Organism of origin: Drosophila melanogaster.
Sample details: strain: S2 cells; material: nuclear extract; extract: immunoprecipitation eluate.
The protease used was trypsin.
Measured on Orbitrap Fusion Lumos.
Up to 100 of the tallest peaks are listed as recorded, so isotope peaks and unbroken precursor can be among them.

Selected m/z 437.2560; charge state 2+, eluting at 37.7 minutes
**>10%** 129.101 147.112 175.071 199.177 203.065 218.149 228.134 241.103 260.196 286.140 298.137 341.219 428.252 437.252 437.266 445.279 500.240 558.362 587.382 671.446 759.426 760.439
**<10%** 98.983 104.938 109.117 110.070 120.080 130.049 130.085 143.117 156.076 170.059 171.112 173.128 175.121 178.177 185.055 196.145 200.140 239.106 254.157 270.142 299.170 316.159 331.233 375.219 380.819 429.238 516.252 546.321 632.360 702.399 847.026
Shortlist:
* DSLINIAK | 0.99
Modifications: none
Matched intensity: 55%
Cleavages seen: 6 of 7
Protein: T-complex protein 1 subunit alpha (CCT1, P12613)
Protein positions: 149-156
Precursor neutral mass: 872.497 Da
Stretches of unproven order: D1-S2
Marked peaks:
558.362 y(5)
671.446 y(6)
445.279 y(4)
175.071 a(2)
341.219 internal LIN
218.149 y(2)
228.134 internal IN
437.252 p^2
298.137 b(3)-H2O
129.101 y(1)-H2O
147.112 y(1)
203.065 b(2)
428.252 p-H2O^2
331.233 y(3)
200.140 y(2)-H2O
299.170 internal NIA
429.238 b(4)
185.055 b(2)-H2O
130.085 y(1)-NH3